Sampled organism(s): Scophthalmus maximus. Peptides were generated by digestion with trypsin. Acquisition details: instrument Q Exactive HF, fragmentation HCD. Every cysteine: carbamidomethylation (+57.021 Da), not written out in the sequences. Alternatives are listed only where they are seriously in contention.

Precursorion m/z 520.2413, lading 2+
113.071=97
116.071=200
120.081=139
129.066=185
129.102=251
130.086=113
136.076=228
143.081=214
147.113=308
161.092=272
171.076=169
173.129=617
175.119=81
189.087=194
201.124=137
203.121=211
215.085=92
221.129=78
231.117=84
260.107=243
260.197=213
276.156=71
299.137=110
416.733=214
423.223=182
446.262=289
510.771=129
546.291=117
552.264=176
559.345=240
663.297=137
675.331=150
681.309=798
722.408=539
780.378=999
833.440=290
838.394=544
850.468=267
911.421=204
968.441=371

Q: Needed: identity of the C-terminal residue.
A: It is lysine (K).

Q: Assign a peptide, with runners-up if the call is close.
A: AGMVEEFEK [confident, 99%]

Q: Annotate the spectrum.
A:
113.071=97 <none>
116.071=200 <none>
120.081=139 <Imm-F>
129.066=185 <b2>
129.102=251 <y1-H2O>
130.086=113 <y1-NH3>
136.076=228 <none>
143.081=214 <none>
147.113=308 <y1>
161.092=272 <none>
171.076=169 <none>
173.129=617 <none>
175.119=81 <none>
189.087=194 <none>
201.124=137 <none>
203.121=211 <none>
215.085=92 <none>
221.129=78 <none>
231.117=84 <none>
260.107=243 <b3>
260.197=213 <none>
276.156=71 <y2>
299.137=110 <none>
416.733=214 <none>
423.223=182 <y3>
446.262=289 <none>
510.771=129 <none>
546.291=117 <none>
552.264=176 <y4>
559.345=240 <none>
663.297=137 <y5-H2O>
675.331=150 <none>
681.309=798 <y5>
722.408=539 <none>
780.378=999 <y6>
833.440=290 <none>
838.394=544 <none>
850.468=267 <none>
911.421=204 <y7>
968.441=371 <y8>
Probably co-isolated: STQYLGELK [z=2] - 189.087 [b2], 260.197 [y2], 446.262 [y4], 559.345 [y5], 722.408 [y6], 850.468 [y7]